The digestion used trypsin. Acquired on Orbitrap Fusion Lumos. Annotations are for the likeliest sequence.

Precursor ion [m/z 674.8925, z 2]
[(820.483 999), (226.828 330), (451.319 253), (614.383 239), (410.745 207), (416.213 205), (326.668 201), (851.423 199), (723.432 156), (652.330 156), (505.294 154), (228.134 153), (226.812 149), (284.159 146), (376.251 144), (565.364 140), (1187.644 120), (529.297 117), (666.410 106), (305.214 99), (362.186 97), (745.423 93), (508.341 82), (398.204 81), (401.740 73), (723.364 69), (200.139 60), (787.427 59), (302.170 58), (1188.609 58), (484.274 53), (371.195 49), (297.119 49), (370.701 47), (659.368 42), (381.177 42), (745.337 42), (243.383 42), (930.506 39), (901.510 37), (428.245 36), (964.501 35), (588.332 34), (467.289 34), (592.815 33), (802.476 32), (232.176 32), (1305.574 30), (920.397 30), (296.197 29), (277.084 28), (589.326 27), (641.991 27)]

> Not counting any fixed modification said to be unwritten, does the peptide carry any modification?
Yes, modified as follows: a TMTpro tag on K11.

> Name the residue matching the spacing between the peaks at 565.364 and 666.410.
The gap is 101.046, which matches threonine (T), residue mass 101.048.

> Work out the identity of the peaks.
int(LN-CO) (200.139), int(LN) (228.134), b3-H2O+ (284.159), b3+ (302.170), tag ion (305.214), b4-H2O+ (398.204), y6-H2O++ (401.740), y6++ (410.745), b4+ (416.213), y1+ (451.319), y7++ (467.289), y2+ (508.341), b5+ (529.297), y3+ (565.364), y4+ (666.410), y5+ (723.432), y6-H2O+ (802.476), y6+ (820.483)

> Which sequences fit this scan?
STLNIPGTGGK(+304.21)
Conf.: very strong, 99%
Other possibilities: none in contention

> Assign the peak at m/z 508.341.
m/z 508.341 is y2+: the last 2 residues (GK), charge 1+.

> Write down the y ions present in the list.
y1, y2, y3, y4, y5, y6 and y7.

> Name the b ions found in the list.
b3, b4 and b5.